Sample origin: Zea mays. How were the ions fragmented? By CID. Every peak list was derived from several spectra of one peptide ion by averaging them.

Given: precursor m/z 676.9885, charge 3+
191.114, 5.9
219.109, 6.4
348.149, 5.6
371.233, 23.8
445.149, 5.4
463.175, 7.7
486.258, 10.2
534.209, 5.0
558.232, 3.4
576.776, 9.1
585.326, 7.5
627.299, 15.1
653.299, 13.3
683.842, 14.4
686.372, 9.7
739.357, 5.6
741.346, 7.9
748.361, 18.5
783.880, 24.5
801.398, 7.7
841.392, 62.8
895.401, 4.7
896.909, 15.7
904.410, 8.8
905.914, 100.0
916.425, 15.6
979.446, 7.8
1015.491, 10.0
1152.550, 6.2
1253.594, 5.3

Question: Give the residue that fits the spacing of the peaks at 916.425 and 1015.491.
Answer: Peak-to-peak difference 99.066; matches valine (V), residue mass 99.068.

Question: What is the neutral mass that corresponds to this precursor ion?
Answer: Computed: 2027.944 Da. Method: (m/z − 1.00728) × 3.

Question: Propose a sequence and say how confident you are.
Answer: AFEDAEITHVDDTVDPVR
Match confidence: 99%
Could also be: none in contention

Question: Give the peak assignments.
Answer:
- 191.114: a2
- 219.109: b2
- 348.149: b3
- 371.233: y3
- 445.149: internal EDAE
- 463.175: b4
- 486.258: y4
- 534.209: b5
- 576.776: y10^2
- 585.326: y5
- 627.299: y11^2
- 653.299: y17^3
- 683.842: y12^2
- 686.372: y6
- 739.357: y13-H2O^2
- 748.361: y13^2
- 783.880: y14^2
- 801.398: y7
- 841.392: y15^2
- 896.909: y16-H2O^2
- 905.914: y16^2
- 916.425: y8
- 979.446: y17^2
- 1015.491: y9
- 1152.550: y10
- 1253.594: y11